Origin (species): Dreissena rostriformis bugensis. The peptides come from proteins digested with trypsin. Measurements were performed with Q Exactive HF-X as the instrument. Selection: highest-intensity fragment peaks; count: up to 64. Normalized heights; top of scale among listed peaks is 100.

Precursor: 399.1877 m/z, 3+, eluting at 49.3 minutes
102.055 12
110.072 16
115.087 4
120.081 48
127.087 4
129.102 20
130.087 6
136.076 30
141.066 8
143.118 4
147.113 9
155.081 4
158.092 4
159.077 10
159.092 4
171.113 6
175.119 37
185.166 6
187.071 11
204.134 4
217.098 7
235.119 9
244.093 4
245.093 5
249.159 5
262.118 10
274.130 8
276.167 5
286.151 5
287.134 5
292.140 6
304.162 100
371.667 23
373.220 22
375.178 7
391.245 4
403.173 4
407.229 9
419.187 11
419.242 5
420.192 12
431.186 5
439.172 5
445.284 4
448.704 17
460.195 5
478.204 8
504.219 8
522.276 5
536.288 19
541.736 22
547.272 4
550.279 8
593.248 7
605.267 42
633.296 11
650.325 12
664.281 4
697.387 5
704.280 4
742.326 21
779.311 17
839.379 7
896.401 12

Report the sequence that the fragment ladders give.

Given a precursor m/z of 399.1877 and a charge of 3+, the neutral mass equals 1194.541 Da.

y series from the C-terminal end, starting value H2O + H+ (19.018):
y1 175.119: +156.101 = R
y2 304.162: +129.043 = E
y3 419.187: +115.025 = D
y4 605.267: +186.080 = W
y5 742.326: +137.059 = H
y6 839.379: +97.053 = P
y7 896.401: +57.022 = G
Intact peptide (MH+) less the final y ion: 299.15 = tentatively L/I + W, order unknown

Partial sequence: [gap 299.15]GPHWDER.

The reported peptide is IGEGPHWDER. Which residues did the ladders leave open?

- IGE: calculated 299.148, observed 299.15
The peptide's calculated mass is 1194.542 Da.

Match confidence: 99%
Fragment matches:
m/z 102.055: Imm-E
m/z 110.072: Imm-H
m/z 127.087: internal GP-CO
m/z 143.118: a2
m/z 155.081: internal GP
m/z 158.092: y1-NH3
m/z 159.077: internal GE-CO
m/z 159.092: Imm-W
m/z 171.113: b2
m/z 175.119: y1
m/z 187.071: internal GE
m/z 235.119: internal PH
m/z 244.093: internal GEG
m/z 286.151: y2-H2O
m/z 287.134: y2-NH3
m/z 292.140: internal GPH
m/z 304.162: y2
m/z 371.667: y5^2
m/z 419.187: y3
m/z 420.192: y6^2
m/z 439.172: internal HWD
m/z 448.704: y7^2
m/z 504.219: y8-H2O^2
m/z 541.736: y9^2
m/z 605.267: y4
m/z 742.326: y5
m/z 839.379: y6
m/z 896.401: y7